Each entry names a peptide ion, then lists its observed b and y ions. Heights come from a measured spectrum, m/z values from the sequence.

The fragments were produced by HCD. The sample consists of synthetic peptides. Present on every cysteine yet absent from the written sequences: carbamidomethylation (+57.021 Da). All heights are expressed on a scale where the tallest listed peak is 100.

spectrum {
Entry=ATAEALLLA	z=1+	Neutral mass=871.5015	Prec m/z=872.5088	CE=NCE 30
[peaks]
    173.092  14 [b2]
    203.139  13 [y2]
    373.172  39 [b4]
    444.209  48 [b5]
    557.293  100 [b6]
    670.377  45 [b7]
}

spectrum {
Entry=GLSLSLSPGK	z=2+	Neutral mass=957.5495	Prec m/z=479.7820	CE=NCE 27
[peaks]
    171.113  38 [b2]
    204.134  3 [y2]
    258.145  27 [b3]
    301.187  46 [y3]
    351.213  2 [y7²⁺]
    371.229  3 [b4]
    388.219  27 [y4]
    394.729  5 [y8²⁺]
    451.271  1 [y9²⁺]
    458.261  4 [b5]
    501.303  19 [y5]
    571.345  1 [b6]
    588.335  100 [y6]
    701.419  30 [y7]
    788.451  94 [y8]
}

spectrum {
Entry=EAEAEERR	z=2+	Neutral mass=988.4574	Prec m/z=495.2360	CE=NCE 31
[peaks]
    175.119  85 [y1]
    201.087  42 [b2]
    330.130  20 [b3]
    330.675  87 [y5²⁺]
    331.220  66 [y2]
    395.196  28 [y6²⁺]
    430.715  100 [y7²⁺]
    460.263  20 [y3]
    589.305  10 [y4]
    660.342  13 [y5]
    815.353  24 [b7]
}

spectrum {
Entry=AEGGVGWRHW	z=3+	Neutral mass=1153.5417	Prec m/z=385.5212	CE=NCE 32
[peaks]
    201.087  14 [b2]
    205.097  9 [y1]
    342.156  16 [y2]
    342.672  3 [y4²⁺]
    371.183  26 [y5²⁺]
    420.717  7 [y6²⁺]
    449.228  6 [y7²⁺]
    477.738  12 [y8²⁺]
    498.257  17 [y3]
    542.260  1 [y9²⁺]
    684.336  18 [y4]
    741.358  100 [y5]
    840.426  6 [y6]
    897.448  5 [y7]
    954.469  3 [y8]
}

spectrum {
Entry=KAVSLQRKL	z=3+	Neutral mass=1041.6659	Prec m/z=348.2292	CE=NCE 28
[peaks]
    132.102  6 [y1]
    200.139  2 [b2]
    260.197  4 [y2]
    272.682  2 [y4²⁺]
    299.208  3 [b3]
    329.224  8 [y5²⁺]
    372.740  41 [y6²⁺]
    386.240  9 [b4]
    392.245  4 [b7²⁺]
    416.298  14 [y3]
    422.274  30 [y7²⁺]
    456.293  2 [b8²⁺]
    457.793  52 [y8²⁺]
    499.324  3 [b5]
    544.357  50 [y4]
    657.441  22 [y5]
    744.473  100 [y6]
    783.484  6 [b7]
    843.541  2 [y7]
}

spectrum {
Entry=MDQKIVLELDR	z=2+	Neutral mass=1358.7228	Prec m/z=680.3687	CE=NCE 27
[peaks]
    175.119  22 [y1]
    247.075  8 [b2]
    375.133  34 [b3]
    403.230  15 [y3]
    493.306  11 [y8²⁺]
    503.228  24 [b4]
    532.273  20 [y4]
    557.335  49 [y9²⁺]
    614.848  15 [y10²⁺]
    616.312  33 [b5]
    645.357  46 [y5]
    715.381  14 [b6]
    744.425  100 [y6]
    857.509  85 [y7]
    985.604  27 [y8]
}

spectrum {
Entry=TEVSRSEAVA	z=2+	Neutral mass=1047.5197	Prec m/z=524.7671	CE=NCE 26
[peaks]
    189.123  15 [y2]
    231.098  40 [b2]
    260.160  1 [y3]
    330.166  4 [b3]
    395.190  7 [b7²⁺]
    430.709  39 [b8²⁺]
    480.243  10 [b9²⁺]
    573.299  2 [b5]
    632.336  2 [y6]
    719.368  16 [y7]
    789.374  11 [b7]
    818.437  42 [y8]
    860.411  100 [b8]
    947.479  2 [y9]
    959.479  10 [b9]
}